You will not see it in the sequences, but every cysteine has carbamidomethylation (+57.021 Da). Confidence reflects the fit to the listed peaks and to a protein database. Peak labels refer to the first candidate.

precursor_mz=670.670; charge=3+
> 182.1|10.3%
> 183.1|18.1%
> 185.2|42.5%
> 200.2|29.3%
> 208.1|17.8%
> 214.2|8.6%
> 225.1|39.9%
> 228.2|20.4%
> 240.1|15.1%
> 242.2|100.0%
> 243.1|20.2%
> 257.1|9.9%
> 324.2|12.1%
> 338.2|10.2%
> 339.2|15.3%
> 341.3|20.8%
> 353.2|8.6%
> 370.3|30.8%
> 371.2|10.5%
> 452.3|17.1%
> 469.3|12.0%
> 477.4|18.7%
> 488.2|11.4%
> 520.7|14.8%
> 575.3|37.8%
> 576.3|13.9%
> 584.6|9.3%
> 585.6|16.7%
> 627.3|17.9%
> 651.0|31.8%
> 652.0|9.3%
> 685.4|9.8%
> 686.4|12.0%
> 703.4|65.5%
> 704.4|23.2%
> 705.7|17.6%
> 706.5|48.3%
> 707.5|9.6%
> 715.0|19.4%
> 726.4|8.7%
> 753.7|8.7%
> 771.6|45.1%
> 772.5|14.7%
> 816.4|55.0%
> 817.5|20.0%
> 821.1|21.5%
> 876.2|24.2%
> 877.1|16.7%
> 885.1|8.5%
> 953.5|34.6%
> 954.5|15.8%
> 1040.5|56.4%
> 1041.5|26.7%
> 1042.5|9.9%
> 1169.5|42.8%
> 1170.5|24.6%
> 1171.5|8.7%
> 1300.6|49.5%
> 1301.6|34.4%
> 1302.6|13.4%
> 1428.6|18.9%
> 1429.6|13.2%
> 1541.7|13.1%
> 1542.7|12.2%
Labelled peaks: 185.2 y1 +R[Label:13C(6)15N(4)], 488.2 y4 +TSD, 575.3 y5 +S, 703.4 y6 +Q, 816.4 y7 +I, 953.5 y8 +H, 1040.5 y9 +S, 520.7 y9^2, 1169.5 y10 +E, 585.6 y10^2, 1300.6 y11 +M, 651.0 y11^2, 1428.6 y12 +Q, 715.0 y12^2, 1541.7 y13 +L, 771.6 y13^2, 821.1 y14^2 +V, 885.1 y15^2 +Q, 242.2 b2 +LQ, 370.3 b3 +Q, 469.3 b4 +V, 685.4 y6-H2O, 686.4 y6-NH3, 353.2 b3-NH3, 452.3 b4-NH3, 214.2 a2, 371.2 b3 13C, 576.3 y5 13C, 704.4 y6 13C, 817.5 y7 13C, 954.5 y8 13C, 1041.5 y9 13C, 1170.5 y10 13C, 1301.6 y11 13C, 1429.6 y12 13C, 1542.7 y13 13C
Possible sequences:
1. LQQVLQMESHIQSTSDR[Label:13C(6)15N(4)] - 0.99
Modified residues: a heavy SILAC label on R17 | Chemical formula: C76[13C]6H138N22[15N]4O30S | Explained intensity: 67% | From protein: Importin subunit beta-1 (KPNB1, Q14974) | Residues: 558-574 | Residues whose order the peaks leave open: L1-Q2, T14-D16

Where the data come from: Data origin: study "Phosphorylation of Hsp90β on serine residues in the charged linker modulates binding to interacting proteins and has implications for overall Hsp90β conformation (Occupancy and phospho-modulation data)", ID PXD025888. Source species: Homo sapiens. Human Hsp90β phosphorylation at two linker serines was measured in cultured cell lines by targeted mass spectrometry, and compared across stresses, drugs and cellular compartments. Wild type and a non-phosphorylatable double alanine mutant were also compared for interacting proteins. Which instrument? Orbitrap Fusion. The fragment scans are low resolution (about ±0.5 m/z).